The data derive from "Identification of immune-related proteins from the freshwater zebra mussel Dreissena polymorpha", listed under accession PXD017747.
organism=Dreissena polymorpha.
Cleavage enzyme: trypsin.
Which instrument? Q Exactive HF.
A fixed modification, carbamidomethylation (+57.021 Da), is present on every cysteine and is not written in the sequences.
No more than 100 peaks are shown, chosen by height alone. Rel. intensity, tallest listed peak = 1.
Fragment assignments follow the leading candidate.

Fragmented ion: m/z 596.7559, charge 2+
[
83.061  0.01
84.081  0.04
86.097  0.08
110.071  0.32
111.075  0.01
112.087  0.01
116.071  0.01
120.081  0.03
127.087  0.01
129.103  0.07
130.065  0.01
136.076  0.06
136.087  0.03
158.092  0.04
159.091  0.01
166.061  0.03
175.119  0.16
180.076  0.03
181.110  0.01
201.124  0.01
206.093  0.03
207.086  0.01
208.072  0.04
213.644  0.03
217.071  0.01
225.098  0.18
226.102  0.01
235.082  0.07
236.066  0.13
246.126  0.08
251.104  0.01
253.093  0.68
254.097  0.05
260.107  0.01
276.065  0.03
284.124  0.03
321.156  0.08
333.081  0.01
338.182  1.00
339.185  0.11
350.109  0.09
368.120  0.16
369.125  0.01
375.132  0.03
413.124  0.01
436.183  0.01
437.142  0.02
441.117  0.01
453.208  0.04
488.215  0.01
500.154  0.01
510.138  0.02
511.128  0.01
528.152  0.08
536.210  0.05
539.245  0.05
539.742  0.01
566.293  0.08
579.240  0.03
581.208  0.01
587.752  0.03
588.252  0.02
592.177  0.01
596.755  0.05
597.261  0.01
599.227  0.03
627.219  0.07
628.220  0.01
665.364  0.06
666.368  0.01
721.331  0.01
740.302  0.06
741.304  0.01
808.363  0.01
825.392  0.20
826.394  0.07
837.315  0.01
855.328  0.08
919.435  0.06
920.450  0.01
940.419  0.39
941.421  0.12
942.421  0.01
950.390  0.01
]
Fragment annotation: 175.119 is y1; 338.182 is y2; 453.208 is y3; 566.293 is y4; 665.364 is y5; 825.392 is y6; 940.419 is y7; 539.245 is y8++; 253.093 is b2; 368.120 is b3; 528.152 is b4; 627.219 is b5; 740.302 is b6; 855.328 is b7; 158.092 is y1-NH3; 321.156 is y2-NH3; 436.183 is y3-NH3; 808.363 is y6-NH3; 235.082 is b2-H2O; 350.109 is b3-H2O; 510.138 is b4-H2O; 837.315 is b7-H2O; 225.098 is a2; 500.154 is a4; 599.227 is a5; 587.752 is prec-H2O++; 596.755 is prec++; 260.107 is internal-CV; 276.065 is internal-DC; 375.132 is internal-DCV; 413.124 is internal-HDC; 488.215 is internal-DCVL; 86.097 is imm. L/I; 110.071 is imm. H; 112.087 is imm. R-NH3; 136.076 is imm. Y; 111.075 is imm. H isotope; 226.102 is a2 isotope; 254.097 is b2 isotope; 339.185 is y2 isotope; 369.125 is b3 isotope; 588.252 is prec-H2O++ isotope; 597.261 is prec++ isotope; 628.220 is b5 isotope; 666.368 is y5 isotope; 741.304 is b6 isotope; 826.394 is y6 isotope; 941.421 is y7 isotope; 942.421 is y7 2nd isotope
Sequence: DHDCVLDYR
Conf.: very high
Also possible: nothing close
Precursor mass error: -0.5 ppm
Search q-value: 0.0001
Protein match: C3/C5 convertase (DPMN_149684, A0A9D4J5J2)
Residues: 79-87
Taxon: Dreissena polymorpha
Measured neutral mass: 1191.497 Da